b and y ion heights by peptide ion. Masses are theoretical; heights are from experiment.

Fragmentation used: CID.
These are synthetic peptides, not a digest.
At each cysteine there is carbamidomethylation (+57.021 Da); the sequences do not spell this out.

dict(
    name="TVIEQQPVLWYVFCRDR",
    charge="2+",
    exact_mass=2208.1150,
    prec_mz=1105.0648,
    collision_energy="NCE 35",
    peakList=[(443.250, 6, "b4"), (571.309, 4, "b5"), (601.282, 3, "y8 2+"), (606.278, 3, "y4"), (657.824, 3, "y9 2+"), (699.367, 6, "b6"), (753.346, 3, "y5"), (755.885, 38, "y11 2+"), (796.420, 3, "b7"), (819.914, 10, "y12 2+"), (852.414, 7, "y6"), (883.943, 100, "y13 2+"), (895.488, 4, "b8"), (948.465, 19, "y14 2+"), (960.495, 3, "b15 2+"), (1005.007, 21, "y15 2+"), (1008.572, 8, "b9"), (1015.478, 8, "y7"), (1018.009, 4, "b16 2+"), (1054.541, 7, "y16 2+"), (1194.652, 3, "b10"), (1201.557, 8, "y8"), (1314.641, 4, "y9"), (1357.715, 4, "b11"), (1456.783, 3, "b12"), (1510.762, 15, "y11"), (1603.852, 3, "b13"), (1638.821, 3, "y12"), (1919.984, 6, "b15")]
)

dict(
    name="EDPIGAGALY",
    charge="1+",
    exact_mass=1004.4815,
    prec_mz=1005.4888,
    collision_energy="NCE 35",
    peakList=[(342.130, 2, "b3"), (494.261, 5, "y5"), (551.282, 11, "y6"), (583.272, 10, "b6"), (640.294, 4, "b7"), (664.366, 3, "y7"), (711.331, 36, "b8"), (761.419, 28, "y8"), (824.415, 100, "b9")]
)

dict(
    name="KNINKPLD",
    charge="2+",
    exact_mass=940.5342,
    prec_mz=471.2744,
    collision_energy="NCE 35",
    peakList=[(243.145, 14, "b2"), (247.129, 4, "y2"), (293.663, 2, "y5 2+"), (344.182, 44, "y3"), (348.214, 4, "b6 2+"), (356.229, 14, "b3"), (404.756, 52, "b7 2+"), (407.227, 1, "y7 2+"), (586.320, 25, "y5"), (598.367, 38, "b5"), (695.420, 4, "b6"), (699.404, 31, "y6"), (813.446, 100, "y7")]
)

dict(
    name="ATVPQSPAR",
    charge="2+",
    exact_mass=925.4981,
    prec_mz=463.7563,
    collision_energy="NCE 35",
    peakList=[(173.092, 2, "b2"), (272.160, 3, "b3"), (328.180, 100, "y6 2+"), (343.209, 2, "y3"), (369.213, 1, "b4"), (377.714, 32, "y7 2+"), (430.241, 4, "y4"), (497.272, 1, "b5"), (558.299, 2, "y5"), (584.304, 1, "b6"), (655.352, 83, "y6"), (754.421, 5, "y7")]
)

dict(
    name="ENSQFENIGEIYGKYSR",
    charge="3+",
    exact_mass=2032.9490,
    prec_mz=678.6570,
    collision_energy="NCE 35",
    peakList=[(244.093, 1, "b2"), (305.669, 2, "y5 2+"), (387.201, 4, "y6 2+"), (425.214, 3, "y3"), (443.743, 2, "y7 2+"), (508.264, 2, "y8 2+"), (536.775, 25, "y9 2+"), (593.317, 5, "y10 2+"), (610.331, 1, "y5"), (650.338, 17, "y11 2+"), (714.859, 73, "y12 2+"), (788.394, 100, "y13 2+"), (852.423, 12, "y14 2+"), (886.478, 2, "y7"), (895.939, 22, "y15 2+")]
)

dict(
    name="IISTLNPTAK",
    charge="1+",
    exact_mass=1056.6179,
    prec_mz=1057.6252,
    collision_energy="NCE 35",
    peakList=[(319.198, 2, "y3"), (415.255, 5, "b4"), (416.250, 100, "y4"), (528.339, 6, "b5"), (530.293, 62, "y5"), (642.382, 24, "b6"), (643.377, 21, "y6"), (739.435, 4, "b7"), (744.425, 25, "y7"), (831.457, 93, "y8"), (840.483, 9, "b8"), (911.520, 39, "b9"), (944.541, 6, "y9")]
)

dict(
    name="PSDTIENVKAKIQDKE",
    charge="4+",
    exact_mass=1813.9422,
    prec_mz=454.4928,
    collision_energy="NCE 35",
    peakList=[(148.060, 5, "y1"), (185.092, 8, "b2"), (276.155, 8, "y2"), (300.119, 7, "b3"), (316.666, 4, "y5 2+"), (320.522, 1, "y8 3+"), (353.545, 4, "y9 3+"), (380.714, 4, "y6 2+"), (391.182, 24, "y3"), (395.215, 1, "b11 3+"), (401.167, 11, "b4"), (416.232, 16, "y7 2+"), (432.910, 9, "b12 3+"), (434.574, 16, "y11 3+"), (472.268, 16, "y12 3+"), (475.596, 3, "b13 3+"), (480.280, 33, "y8 2+"), (492.753, 3, "b9 2+"), (505.951, 46, "y13 3+"), (514.251, 20, "b5"), (519.241, 11, "y4"), (528.272, 1, "b10 2+"), (529.814, 16, "y9 2+"), (544.293, 100, "y14 3+"), (556.637, 29, "b15 3+"), (573.304, 43, "y15 3+"), (586.835, 34, "y10 2+"), (592.320, 8, "b11 2+"), (632.325, 13, "y5"), (643.293, 13, "b6"), (651.357, 49, "y11 2+"), (707.899, 39, "y12 2+"), (712.891, 3, "b13 2+"), (757.336, 4, "b7"), (758.422, 34, "y13 2+"), (760.420, 8, "y6"), (770.404, 1, "b14 2+"), (815.936, 4, "y14 2+"), (831.457, 4, "y7")]
)

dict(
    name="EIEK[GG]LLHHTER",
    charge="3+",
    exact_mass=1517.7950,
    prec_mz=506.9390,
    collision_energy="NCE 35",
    peakList=[(175.119, 5, "y1"), (243.134, 5, "b2"), (271.638, 18, "y4 2+"), (304.162, 2, "y2"), (340.167, 39, "y5 2+"), (372.177, 5, "b3"), (396.709, 41, "y6 2+"), (405.209, 11, "y3"), (420.745, 33, "b6 2+"), (453.251, 83, "y7 2+"), (489.274, 30, "b7 2+"), (542.268, 17, "y4"), (557.804, 3, "b8 2+"), (574.320, 71, "y8 2+"), (614.314, 2, "b4"), (638.841, 100, "y9 2+"), (672.849, 4, "b10 2+"), (679.327, 6, "y5"), (695.383, 10, "y10 2+"), (727.398, 2, "b5"), (792.411, 2, "y6"), (840.483, 1, "b6")]
)

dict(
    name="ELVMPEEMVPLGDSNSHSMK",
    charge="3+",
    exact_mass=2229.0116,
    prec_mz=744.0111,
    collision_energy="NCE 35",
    peakList=[(243.134, 1, "b2"), (342.202, 2, "b3"), (473.243, 1, "b4"), (586.772, 17, "y11 2+"), (701.826, 1, "y13 2+"), (830.869, 1, "y15 2+"), (879.395, 100, "y16 2+"), (944.916, 19, "y17 2+"), (994.450, 13, "y18 2+")]
)